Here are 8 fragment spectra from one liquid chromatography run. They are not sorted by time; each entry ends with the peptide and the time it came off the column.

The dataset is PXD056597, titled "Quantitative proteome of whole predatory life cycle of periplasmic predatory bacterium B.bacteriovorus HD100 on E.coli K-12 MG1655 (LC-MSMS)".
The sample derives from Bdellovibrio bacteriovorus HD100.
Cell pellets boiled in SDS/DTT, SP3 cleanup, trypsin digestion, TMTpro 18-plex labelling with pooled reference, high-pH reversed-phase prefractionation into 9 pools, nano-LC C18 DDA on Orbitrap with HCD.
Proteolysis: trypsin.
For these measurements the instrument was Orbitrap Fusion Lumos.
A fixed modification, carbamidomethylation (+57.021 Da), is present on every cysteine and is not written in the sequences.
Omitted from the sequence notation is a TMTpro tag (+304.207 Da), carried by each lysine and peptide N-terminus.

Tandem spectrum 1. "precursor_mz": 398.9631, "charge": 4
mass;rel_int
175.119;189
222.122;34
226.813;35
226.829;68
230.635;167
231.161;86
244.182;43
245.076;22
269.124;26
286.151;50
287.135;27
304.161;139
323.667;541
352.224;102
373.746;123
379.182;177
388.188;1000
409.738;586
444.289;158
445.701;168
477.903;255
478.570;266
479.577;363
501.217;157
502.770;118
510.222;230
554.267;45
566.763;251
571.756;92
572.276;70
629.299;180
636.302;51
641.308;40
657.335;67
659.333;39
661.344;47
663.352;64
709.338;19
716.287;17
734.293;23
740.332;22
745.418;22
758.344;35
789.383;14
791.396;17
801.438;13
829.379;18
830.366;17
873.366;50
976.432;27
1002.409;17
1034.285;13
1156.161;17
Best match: RIEDEGERER
Estimated confidence: high, 99%
Ion assignments:
175.119,y1 +R
304.161,y2 +E
230.635,y3^2 +R
323.667,y5^2 +GE
388.188,y6^2 +E
445.701,y7^2 +D
510.222,y8^2 +E
566.763,y9^2 +I
231.161,b1^2 +R
352.224,b3^2 +IE
409.738,b4^2 +D
502.770,b6^2 +EG
286.151,y2-H2O
287.135,y2-NH3
222.122,y3-NH3^2
572.276,y4-NH3
629.299,y5-NH3
758.344,y6-NH3
379.182,y6-H2O^2
873.366,y7-NH3
1002.409,y8-NH3
501.217,y8-H2O^2
801.438,b4-NH3
245.076,int(ED)
Retention time: 24.7 min

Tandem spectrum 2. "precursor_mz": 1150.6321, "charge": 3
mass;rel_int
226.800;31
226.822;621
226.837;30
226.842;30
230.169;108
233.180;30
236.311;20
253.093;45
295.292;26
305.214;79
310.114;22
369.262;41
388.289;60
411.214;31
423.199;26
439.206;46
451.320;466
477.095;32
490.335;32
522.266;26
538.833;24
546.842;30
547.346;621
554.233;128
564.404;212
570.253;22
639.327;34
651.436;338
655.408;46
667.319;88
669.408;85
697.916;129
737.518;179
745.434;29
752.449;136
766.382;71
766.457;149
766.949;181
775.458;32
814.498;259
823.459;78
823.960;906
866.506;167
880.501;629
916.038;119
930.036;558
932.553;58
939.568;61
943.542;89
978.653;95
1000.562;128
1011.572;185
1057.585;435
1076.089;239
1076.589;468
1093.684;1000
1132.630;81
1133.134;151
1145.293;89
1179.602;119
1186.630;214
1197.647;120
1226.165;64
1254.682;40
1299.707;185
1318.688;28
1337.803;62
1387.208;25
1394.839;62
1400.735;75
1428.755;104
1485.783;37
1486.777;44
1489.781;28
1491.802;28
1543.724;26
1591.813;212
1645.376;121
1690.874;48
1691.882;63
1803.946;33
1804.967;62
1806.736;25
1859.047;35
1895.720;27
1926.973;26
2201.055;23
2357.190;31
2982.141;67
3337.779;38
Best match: KLQDPFGHDLVYELEGGEYSLK
Estimated confidence: high, 99%
Ion assignments:
451.320,y1 +K
564.404,y2 +L
651.436,y3 +S
814.498,y4 +Y
943.542,y5 +E
1000.562,y6 +G
1057.585,y7 +G
1186.630,y8 +E
1299.707,y9 +L
1428.755,y10 +E
1591.813,y11 +Y
1690.874,y12 +V
2357.190,y18
737.518,b1 +K
369.262,b1^2
978.653,b3 +LQ
1093.684,b4 +D
547.346,b4^2
1337.803,b6 +PF
669.408,b6^2
1394.839,b7 +G
697.916,b7^2
823.960,b9^2 +HD
880.501,b10^2 +L
1859.047,b11 +V
930.036,b11^2
1011.572,b12^2 +Y
1076.089,b13^2 +E
1132.630,b14^2 +L
1318.688,b18^2
538.833,b4-NH3^2
253.093,int(HD)
310.114,int(GHD)
423.199,int(GHDL)
439.206,int(PFGH)
554.233,int(PFGHD)
667.319,int(PFGHDL)
305.214,intact tag
1076.589,b13^2+i
1133.134,b14^2+i
1691.882,y12+i
Retention time: 84.8 min

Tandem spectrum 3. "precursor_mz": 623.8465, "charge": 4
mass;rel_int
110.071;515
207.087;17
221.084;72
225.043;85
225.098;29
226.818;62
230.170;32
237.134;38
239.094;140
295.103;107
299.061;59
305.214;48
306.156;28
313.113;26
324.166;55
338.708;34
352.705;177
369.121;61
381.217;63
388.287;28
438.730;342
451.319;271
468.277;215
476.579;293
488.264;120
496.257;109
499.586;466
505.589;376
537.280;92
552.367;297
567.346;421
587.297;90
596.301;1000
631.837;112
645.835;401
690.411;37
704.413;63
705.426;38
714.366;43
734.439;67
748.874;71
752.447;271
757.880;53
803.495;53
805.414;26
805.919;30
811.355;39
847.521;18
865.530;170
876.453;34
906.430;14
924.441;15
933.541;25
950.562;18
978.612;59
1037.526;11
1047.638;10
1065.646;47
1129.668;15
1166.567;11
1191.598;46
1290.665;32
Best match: YVHGDVTDVHSLLEATK
Estimated confidence: high, 99%
Ion assignments:
451.319,y1 +K
552.367,y2 +T
752.447,y4 +EA
865.530,y5 +L
978.612,y6 +L
1065.646,y7 +S
468.277,b1 +Y
567.346,b2 +V
352.705,b3^2 +H
381.217,b4^2 +G
876.453,b5 +D
438.730,b5^2
488.264,b6^2 +V
1191.598,b8 +TD
596.301,b8^2
1290.665,b9 +V
645.835,b9^2
714.366,b10^2 +H
476.579,b10^3
757.880,b11^2 +S
505.589,b11^3
734.439,y4-H2O
847.521,y5-H2O
1047.638,y7-H2O
587.297,b8-H2O^2
748.874,b11-H2O^2
805.414,b12-H2O^2
207.087,int(HS-H2O)
225.098,int(HS)
237.134,int(VH)
306.156,int(VHS-H2O)
324.166,int(VHS)
110.071,H immonium
305.214,intact tag
805.919,b12-H2O^2+i
Retention time: 69.6 min

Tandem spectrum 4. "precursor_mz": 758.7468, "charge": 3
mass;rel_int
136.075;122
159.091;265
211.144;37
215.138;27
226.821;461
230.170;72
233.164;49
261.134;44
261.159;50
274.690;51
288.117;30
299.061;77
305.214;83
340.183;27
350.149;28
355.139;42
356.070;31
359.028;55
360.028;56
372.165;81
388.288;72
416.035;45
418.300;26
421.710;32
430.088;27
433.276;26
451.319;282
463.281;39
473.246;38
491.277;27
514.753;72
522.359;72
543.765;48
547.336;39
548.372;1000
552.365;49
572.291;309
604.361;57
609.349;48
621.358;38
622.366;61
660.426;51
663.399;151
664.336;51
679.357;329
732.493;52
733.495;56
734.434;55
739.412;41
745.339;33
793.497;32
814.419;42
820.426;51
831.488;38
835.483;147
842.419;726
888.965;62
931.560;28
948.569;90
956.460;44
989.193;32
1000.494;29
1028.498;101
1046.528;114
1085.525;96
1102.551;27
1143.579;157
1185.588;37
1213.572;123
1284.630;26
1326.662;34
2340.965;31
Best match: GTSEYWGQIITADPK
Estimated confidence: high, 99%
Ion assignments:
451.319,y1 +K
548.372,y2 +P
274.690,y2^2
663.399,y3 +D
734.434,y4 +A
835.483,y5 +T
948.569,y6 +I
463.281,b2 +GT
679.357,b4 +SE
842.419,b5 +Y
1028.498,b6 +W
1085.525,b7 +G
1213.572,b8 +Q
1326.662,b9 +I
814.419,a5
1185.588,a8
215.138,int(IT)
288.117,int(TAD)
350.149,int(YW)
372.165,int(WGQ)
136.075,Y immonium
159.091,W immonium
305.214,intact tag
Retention time: 77.6 min

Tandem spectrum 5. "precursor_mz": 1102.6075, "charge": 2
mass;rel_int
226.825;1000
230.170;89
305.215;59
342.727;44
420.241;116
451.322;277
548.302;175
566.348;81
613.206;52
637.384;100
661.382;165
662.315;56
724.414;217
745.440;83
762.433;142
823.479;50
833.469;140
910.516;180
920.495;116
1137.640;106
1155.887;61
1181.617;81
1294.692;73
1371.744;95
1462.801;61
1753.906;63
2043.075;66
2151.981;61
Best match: DGAITASFGGISVSADK
Estimated confidence: high, 99%
Ion assignments:
451.322,y1 +K
566.348,y2 +D
637.384,y3 +A
724.414,y4 +S
823.479,y5 +V
910.516,y6 +S
1137.640,y9 +GGI
1371.744,y11 +SF
420.241,b1 +D
548.302,b3 +GA
661.382,b4 +I
762.433,b5 +T
833.469,b6 +A
920.495,b7 +S
1181.617,b10 +FGG
1294.692,b11 +I
1753.906,b16
1462.801,b13-H2O
305.215,intact tag
Retention time: 75.4 min

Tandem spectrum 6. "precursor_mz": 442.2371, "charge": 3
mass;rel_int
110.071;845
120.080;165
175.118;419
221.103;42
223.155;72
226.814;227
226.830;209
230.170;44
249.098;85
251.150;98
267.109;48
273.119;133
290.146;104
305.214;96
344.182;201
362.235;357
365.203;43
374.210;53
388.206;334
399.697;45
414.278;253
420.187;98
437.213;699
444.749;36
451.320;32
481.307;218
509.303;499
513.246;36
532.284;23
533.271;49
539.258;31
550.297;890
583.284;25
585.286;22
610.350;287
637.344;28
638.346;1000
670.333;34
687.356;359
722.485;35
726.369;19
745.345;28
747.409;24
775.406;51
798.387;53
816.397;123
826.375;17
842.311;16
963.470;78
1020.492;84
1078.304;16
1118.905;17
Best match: GFEHLFDR
Estimated confidence: high, 99%
Ion assignments:
175.118,y1 +R
290.146,y2 +D
437.213,y3 +F
550.297,y4 +L
687.356,y5 +H
344.182,y5^2
816.397,y6 +E
963.470,y7 +F
362.235,b1 +G
509.303,b2 +F
638.346,b3 +E
775.406,b4 +H
388.206,b4^2
444.749,b5^2 +L
273.119,y2-NH3
420.187,y3-NH3
532.284,y4-H2O
533.271,y4-NH3
670.333,y5-NH3
798.387,y6-H2O
399.697,y6-H2O^2
481.307,a2
610.350,a3
747.409,a4
223.155,int(HL-CO)
249.098,int(EH-H2O)
251.150,int(HL)
267.109,int(EH)
513.246,int(HLFD)
110.071,H immonium
120.080,F immonium
305.214,intact tag
Retention time: 66.4 min

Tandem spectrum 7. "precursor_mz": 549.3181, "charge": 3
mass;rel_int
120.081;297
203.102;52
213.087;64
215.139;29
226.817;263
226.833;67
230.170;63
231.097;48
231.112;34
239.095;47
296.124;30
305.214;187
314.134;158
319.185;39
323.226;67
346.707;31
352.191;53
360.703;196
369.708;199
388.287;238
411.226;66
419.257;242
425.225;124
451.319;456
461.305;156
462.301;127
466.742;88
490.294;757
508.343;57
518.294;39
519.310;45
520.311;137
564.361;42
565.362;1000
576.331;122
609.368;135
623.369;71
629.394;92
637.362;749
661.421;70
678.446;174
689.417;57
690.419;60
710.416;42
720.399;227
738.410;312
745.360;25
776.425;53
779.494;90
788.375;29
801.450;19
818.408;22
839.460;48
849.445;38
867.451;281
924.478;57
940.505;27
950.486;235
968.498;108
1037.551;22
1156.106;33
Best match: NAFTETLNK
Estimated confidence: high, 99%
Ion assignments:
451.319,y1 +K
565.362,y2 +N
678.446,y3 +L
779.494,y4 +T
419.257,b1 +N
490.294,b2 +A
637.362,b3 +F
738.410,b4 +T
867.451,b5 +E
968.498,b6 +T
661.421,y3-NH3
720.399,b4-H2O
849.445,b5-H2O
950.486,b6-H2O
462.301,a2
609.368,a3
710.416,a4
839.460,a5
940.505,a6
203.102,int(TE-CO)
213.087,int(TE-H2O)
215.139,int(TL)
231.097,int(TE)
120.081,F immonium
305.214,intact tag
Retention time: 63.2 min

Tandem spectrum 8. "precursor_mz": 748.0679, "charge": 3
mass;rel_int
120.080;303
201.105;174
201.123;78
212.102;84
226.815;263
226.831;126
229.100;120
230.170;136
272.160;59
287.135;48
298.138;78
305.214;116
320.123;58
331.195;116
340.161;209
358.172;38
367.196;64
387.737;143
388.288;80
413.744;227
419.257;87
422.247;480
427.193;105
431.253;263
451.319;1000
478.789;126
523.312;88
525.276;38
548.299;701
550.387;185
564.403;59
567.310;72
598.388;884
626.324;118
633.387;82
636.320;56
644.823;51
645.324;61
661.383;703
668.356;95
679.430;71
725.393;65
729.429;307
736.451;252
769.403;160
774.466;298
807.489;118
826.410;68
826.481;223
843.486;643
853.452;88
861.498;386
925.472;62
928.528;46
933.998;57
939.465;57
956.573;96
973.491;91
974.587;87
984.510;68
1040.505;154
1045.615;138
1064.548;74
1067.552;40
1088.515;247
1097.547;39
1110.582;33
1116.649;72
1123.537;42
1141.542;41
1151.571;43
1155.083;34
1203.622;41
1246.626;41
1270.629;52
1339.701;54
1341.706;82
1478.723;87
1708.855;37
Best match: FDTTGFDVTFAGEVK
Estimated confidence: high, 99%
Ion assignments:
451.319,y1 +K
550.387,y2 +V
679.430,y3 +E
736.451,y4 +G
807.489,y5 +A
567.310,b2 +FD
668.356,b3 +T
769.403,b4 +T
973.491,b6 +GF
1088.515,b7 +D
1270.629,b9-H2O
320.123,int(GFD)
120.080,F immonium
305.214,intact tag
Retention time: 84.8 min